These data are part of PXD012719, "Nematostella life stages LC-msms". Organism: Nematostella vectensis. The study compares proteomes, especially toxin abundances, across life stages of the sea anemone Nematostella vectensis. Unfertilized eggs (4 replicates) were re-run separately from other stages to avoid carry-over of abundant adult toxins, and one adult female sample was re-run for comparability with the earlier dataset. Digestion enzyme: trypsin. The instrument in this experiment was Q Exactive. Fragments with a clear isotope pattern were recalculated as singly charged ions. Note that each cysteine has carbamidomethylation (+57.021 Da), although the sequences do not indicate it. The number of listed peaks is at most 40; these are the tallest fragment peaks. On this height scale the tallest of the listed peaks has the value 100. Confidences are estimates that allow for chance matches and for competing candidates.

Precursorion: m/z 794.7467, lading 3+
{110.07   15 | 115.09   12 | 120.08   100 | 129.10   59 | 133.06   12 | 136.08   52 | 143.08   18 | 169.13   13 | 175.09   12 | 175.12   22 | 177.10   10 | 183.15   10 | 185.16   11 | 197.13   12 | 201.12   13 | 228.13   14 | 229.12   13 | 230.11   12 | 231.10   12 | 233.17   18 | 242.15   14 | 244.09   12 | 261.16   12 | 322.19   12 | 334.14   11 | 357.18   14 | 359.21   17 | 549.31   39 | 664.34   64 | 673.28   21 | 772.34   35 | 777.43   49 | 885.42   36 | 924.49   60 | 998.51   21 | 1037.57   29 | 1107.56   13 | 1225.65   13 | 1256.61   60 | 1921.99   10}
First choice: none found
Neutral mass: 2381.218 Da